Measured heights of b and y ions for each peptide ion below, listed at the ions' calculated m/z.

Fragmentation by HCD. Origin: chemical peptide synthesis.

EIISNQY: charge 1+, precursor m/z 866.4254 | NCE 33
182.081	8	y1
243.134	100	b2
310.140	36	y2
356.218	25	b3
424.183	8	y3
511.215	7	y4
557.293	6	b5
685.352	11	b6

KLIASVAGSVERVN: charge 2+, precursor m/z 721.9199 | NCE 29
133.061	36	y1
242.186	28	b2
355.270	38	b3
388.230	9	y3
426.307	38	b4
513.340	11	b5
517.273	8	y4
606.359	11	b12^2
612.408	35	b6
616.341	6	y5
655.893	33	b13^2
683.445	22	b7
703.373	23	y6
760.395	86	y7
831.432	100	y8
930.500	36	y9
1017.532	67	y10
1088.569	70	y11
1201.654	57	y12
1314.738	19	y13

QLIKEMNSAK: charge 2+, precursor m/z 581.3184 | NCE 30
147.113	54	y1
218.150	17	y2
242.150	51	b2
305.182	15	y3
355.234	19	b3
404.205	20	y7^2
419.225	10	y4
460.747	17	y8^2
550.265	22	y5
679.308	65	y6
743.412	17	b6
807.403	100	y7
920.487	94	y8
1015.524	11	b9

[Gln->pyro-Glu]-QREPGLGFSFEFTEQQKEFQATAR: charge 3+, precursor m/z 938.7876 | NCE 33
175.119	37	y1
246.156	13	y2
268.140	24	b2
276.132	4	b5^2
347.204	16	y3
361.185	4	b7^2
397.183	34	b3
418.241	37	y4
434.719	4	b8^2
475.756	14	y8^2
478.235	7	b9^2
546.299	32	y5
551.257	11	b5
616.291	4	b11^2
664.341	36	b6
668.336	9	y11^2
693.368	79	y6
718.860	9	y12^2
721.363	36	b7
740.349	6	b13^2
792.394	9	y13^2
822.410	100	y7
868.431	37	b8
950.505	66	y8
955.463	35	b9
1078.564	48	y9
1102.532	27	b10
1206.623	29	y10
1231.574	58	b11
1234.579	6	b21^2
1335.665	20	y11
1378.643	14	b12
1436.713	19	y12
1479.690	7	b13
1583.781	9	y13
1608.733	13	b14
1736.792	5	b15
1864.850	3	b16

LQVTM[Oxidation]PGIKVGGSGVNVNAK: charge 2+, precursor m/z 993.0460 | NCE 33
147.113	13	y1
218.150	19	y2
242.150	100	b2
332.193	41	y3
341.218	28	b3
431.261	21	y4
442.266	21	b4
545.304	19	y5
589.301	16	b5
698.899	32	y15^2
701.394	6	y7
772.417	13	y16^2
822.941	15	y17^2
856.460	5	b8
872.475	17	y18^2
902.469	52	y10
1001.537	40	y11
1083.623	6	b10
1129.632	38	y12
1299.738	5	y14
1396.791	80	y15

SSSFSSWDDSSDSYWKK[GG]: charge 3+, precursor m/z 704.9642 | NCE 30
175.071	70	b2
261.156	65	y1
262.103	15	b3
369.700	5	y4^2
389.251	99	y2
409.172	9	b4
496.204	7	b5
575.330	100	y3
672.789	7	y10^2
738.393	39	y4
765.828	16	y11^2
809.344	9	y12^2
825.425	51	y5
852.860	20	y13^2
926.395	7	y14^2
940.452	37	y6
969.911	10	y15^2
999.369	4	b9
1027.484	33	y7
1114.516	24	y8
1229.543	22	y9
1344.570	32	y10
1530.650	4	y11

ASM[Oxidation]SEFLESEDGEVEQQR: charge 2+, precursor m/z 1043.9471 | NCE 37
159.076	3	b2
175.119	28	y1
303.178	11	y2
306.112	9	b3
393.144	6	b4
431.236	30	y3
522.186	5	b5
560.279	23	y4
659.347	32	y5
669.255	3	b6
788.390	6	y6
845.411	100	y7
960.438	33	y8
1089.481	18	y9
1176.513	67	y10
1305.555	48	y11
1418.639	34	y12
1565.708	26	y13
1694.750	3	y14
1781.782	5	y15

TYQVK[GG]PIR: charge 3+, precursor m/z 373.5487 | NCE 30
175.119	22	y1
193.132	4	y3^2
265.118	9	b2
288.203	7	y2
314.200	5	y4^2
363.735	2	y5^2
385.256	100	y3
393.177	14	b3
492.245	4	b4
627.394	9	y4
726.462	7	y5

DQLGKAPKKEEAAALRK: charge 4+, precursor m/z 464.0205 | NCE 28
147.113	1	y1
208.653	1	y3^2
244.093	32	b2
244.171	5	y4^2
279.690	4	y5^2
303.214	2	y2
315.208	4	y6^2
357.177	2	b3
414.251	3	y11^3
416.298	6	y3
432.570	3	b12^3
437.930	4	y12^3
456.249	3	b13^3
480.628	4	y13^3
487.335	15	y4
499.635	47	y14^3
508.298	4	y9^2
537.330	100	y15^3
558.372	7	y5
569.656	4	b16^3
572.346	1	y10^2
580.016	2	y16^3
612.833	3	b11^2
613.330	3	b6
620.872	7	y11^2
629.409	3	y6
648.351	2	b12^2
656.391	6	y12^2
683.870	2	b13^2
748.949	1	y14^2

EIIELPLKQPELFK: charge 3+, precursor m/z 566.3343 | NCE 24
147.113	4	y1
243.134	32	b2
294.181	3	y2
317.184	4	y5^2
356.218	4	b3
407.265	3	y3
445.261	4	y7^2
485.261	2	b4
501.803	2	y8^2
550.329	98	y9^2
581.348	1	b10^2
606.871	61	y10^2
633.361	19	y5
671.392	99	y11^2
727.935	100	y12^2
761.419	6	y6
784.477	2	y13^2
889.514	4	y7
1002.598	1	y8
1099.651	7	y9